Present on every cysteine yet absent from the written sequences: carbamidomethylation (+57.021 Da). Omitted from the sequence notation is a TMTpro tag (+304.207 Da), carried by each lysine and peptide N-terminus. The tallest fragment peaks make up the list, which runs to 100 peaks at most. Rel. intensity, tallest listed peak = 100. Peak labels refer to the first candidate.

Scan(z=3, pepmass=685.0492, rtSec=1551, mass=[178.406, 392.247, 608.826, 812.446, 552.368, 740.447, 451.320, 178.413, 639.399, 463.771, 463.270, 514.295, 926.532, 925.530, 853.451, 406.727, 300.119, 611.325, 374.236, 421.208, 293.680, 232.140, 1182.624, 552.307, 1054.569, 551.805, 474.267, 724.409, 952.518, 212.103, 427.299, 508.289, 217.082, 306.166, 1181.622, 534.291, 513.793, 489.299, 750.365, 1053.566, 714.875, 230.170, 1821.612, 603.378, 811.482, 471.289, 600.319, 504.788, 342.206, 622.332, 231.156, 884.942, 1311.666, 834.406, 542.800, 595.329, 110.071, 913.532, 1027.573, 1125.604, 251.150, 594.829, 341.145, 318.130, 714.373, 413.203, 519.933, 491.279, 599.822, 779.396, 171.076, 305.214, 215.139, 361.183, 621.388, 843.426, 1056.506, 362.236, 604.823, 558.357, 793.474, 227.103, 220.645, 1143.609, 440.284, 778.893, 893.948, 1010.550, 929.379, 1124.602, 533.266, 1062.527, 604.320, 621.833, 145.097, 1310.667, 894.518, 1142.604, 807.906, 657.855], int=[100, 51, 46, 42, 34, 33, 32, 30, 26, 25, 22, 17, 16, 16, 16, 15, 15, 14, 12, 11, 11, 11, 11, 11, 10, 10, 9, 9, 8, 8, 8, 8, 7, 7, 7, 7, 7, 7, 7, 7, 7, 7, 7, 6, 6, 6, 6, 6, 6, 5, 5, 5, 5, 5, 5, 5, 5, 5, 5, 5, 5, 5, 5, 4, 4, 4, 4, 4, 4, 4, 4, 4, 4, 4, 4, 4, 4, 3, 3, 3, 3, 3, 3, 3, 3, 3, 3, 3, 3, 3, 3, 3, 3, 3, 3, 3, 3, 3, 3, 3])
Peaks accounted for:
  451.320 y1
  552.368 y2
  639.399 y3
  740.447 y4
  811.482 y5
  392.247 b1
  489.299 b2
  812.446 b5
  925.530 b6
  621.388 y3-H2O
  793.474 y5-H2O
  894.518 y6-H2O
  471.289 b2-H2O
  558.357 a3
  300.119 int TDT-H2O
  318.130 int TDT
  421.208 int PPPE
  534.291 int PPPEL
  305.214 cleaved tag
  926.532 b6 iso1
ID: SPPPELTDTATSTK (99%)
Cleavages seen: 9 of 13 | Source protein: Proliferation marker protein Ki-67 (MKI67, P46013) | Protein positions: 2588-2601 | Protein's organism: Homo sapiens | Precursor neutral mass: 2052.126 Da | Residues the ladder does not order: P3-E5, T7-T9

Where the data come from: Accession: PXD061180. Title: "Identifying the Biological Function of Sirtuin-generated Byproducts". organism=Homo sapiens. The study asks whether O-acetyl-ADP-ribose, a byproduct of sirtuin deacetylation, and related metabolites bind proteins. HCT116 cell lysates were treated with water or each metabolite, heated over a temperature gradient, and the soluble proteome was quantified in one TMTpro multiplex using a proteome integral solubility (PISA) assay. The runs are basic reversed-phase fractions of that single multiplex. Experimental condition: strain: HCT116; material: cell lysate; extract: soluble fraction after 48-58 °C heat gradient; multiplexed treatments: water control, O-acetyl-ADP-ribose, ADP-ribose, nicotinamide, NAD, AMP (1 mM each). Protease for the digest: trypsin. MS2 spectra: HCD, acquired on Orbitrap Fusion Lumos.